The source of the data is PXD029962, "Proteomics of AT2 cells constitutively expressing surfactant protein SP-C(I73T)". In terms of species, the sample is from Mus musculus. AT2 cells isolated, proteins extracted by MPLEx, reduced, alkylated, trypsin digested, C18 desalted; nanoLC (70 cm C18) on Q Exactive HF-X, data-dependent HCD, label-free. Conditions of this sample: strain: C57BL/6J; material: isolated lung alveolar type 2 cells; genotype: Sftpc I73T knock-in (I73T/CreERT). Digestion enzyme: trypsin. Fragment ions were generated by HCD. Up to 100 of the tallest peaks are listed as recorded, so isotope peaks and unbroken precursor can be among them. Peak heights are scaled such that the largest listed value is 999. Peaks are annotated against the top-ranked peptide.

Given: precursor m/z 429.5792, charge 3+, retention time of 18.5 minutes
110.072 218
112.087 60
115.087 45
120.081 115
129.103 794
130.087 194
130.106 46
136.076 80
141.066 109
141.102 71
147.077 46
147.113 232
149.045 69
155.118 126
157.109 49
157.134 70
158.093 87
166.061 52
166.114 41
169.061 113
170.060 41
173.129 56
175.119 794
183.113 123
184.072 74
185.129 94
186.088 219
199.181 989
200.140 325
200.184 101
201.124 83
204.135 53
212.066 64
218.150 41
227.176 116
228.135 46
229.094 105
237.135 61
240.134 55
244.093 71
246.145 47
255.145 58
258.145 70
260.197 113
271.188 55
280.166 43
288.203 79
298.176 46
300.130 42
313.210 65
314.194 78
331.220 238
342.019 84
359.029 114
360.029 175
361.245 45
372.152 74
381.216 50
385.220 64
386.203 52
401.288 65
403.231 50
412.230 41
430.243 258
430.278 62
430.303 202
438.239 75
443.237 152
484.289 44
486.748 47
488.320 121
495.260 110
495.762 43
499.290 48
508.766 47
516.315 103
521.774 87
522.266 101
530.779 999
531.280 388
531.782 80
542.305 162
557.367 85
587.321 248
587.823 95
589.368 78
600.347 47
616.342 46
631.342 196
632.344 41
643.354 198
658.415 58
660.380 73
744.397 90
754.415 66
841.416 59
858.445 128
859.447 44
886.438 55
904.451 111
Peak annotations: {"530.779": "y9^2", "199.181": "a2", "175.119": "y1", "531.280": "y9^2 M+1", "587.321": "y10^2", "331.220": "y2", "186.088": "int(AN)", "643.354": "y5-NH3", "542.305": "y4-NH3", "443.237": "y3-NH3", "858.445": "y7-NH3", "183.113": "int(TV-H2O)", "227.176": "b2", "495.260": "y8^2", "229.094": "int(NN)", "200.184": "a2 M+1", "522.266": "y9-NH3^2", "587.823": "y10^2 M+1", "185.129": "int(IA)", "744.397": "y6-NH3", "158.093": "y1-NH3", "521.774": "y9-H2O^2", "201.124": "int(TV)", "531.782": "y9^2 M+2", "314.194": "y2-NH3", "438.239": "y7^2", "660.380": "y5", "157.134": "int(IA-CO)", "313.210": "y2-H2O", "385.220": "int(VER)", "112.087": "R-NH3 immonium", "173.129": "int(TV-CO)", "381.216": "y6^2", "157.109": "y1-H2O", "486.748": "y8-NH3^2", "859.447": "y7-NH3 M+1", "280.166": "y4^2", "495.762": "y8^2 M+1", "300.130": "int(ANN)", "166.114": "y2^2"}
ID: LIANNTTVERR
Confidence: 99%
Lower-ranked matches: none
Mods: none
Error: +4.3 ppm
Bonds covered: 9 of 10
Source protein: Actin-like protein 6A (Actl6a, Q9Z2N8)
Location: 380-390
Taxon: Mus musculus
Neutral mass: 1285.716 Da